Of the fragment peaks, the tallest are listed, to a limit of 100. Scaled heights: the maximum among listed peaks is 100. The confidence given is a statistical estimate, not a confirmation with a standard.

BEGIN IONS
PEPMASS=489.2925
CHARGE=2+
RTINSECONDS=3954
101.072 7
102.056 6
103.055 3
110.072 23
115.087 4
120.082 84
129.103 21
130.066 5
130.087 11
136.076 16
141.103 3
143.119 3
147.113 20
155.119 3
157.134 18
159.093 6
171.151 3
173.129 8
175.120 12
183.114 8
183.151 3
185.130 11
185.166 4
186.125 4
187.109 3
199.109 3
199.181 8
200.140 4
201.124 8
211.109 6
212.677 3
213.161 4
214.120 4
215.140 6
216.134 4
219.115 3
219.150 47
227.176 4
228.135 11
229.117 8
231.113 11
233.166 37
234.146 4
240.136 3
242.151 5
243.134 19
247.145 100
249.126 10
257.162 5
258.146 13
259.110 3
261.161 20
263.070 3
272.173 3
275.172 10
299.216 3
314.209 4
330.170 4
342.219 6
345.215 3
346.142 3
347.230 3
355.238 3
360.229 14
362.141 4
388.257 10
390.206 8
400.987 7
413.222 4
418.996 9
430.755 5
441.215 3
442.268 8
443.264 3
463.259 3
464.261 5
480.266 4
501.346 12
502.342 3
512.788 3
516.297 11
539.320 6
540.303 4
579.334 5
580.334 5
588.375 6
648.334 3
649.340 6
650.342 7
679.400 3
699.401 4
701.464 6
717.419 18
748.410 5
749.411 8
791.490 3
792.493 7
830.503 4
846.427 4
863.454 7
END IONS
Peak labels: 101.072 is imm(Q), 102.056 is imm(E), 120.082 is imm(F), 129.103 is y1-H2O, 130.087 is y1-NH3, 147.113 is y1, 233.166 is a2, 257.162 is y2-H2O, 258.146 is y2-NH3, 261.161 is b2, 275.172 is y2, 314.209 is SLL internal, 330.170 is LES internal, 355.238 is LLQ internal, 388.257 is y3, 390.206 is b3, 442.268 is SLLQ internal, 501.346 is y4, 588.375 is y5, 699.401 is y6-H2O, 717.419 is y6, 830.503 is y7
Interpretation: FLESLLQK
Probability: 0.99
Next best: nothing close
Chemical formula: C46H76N10O13; Explained intensity: 34%; Bond coverage: 7 of 7; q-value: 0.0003; Protein match: NFX1-type zinc finger-containing protein 1 (ZNFX1, Q9P2E3); Residues: 148-155; Species: Homo sapiens; Observed mass: 976.570 Da; Order not fixed by the main ion series: none

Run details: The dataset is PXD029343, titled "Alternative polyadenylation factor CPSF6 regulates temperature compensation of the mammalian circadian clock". Sample: Homo sapiens. Sample details: strain: U-2 OS; material: cells. Proteins were proteolysed with trypsin. These are HCD spectra acquired on Q Exactive HF.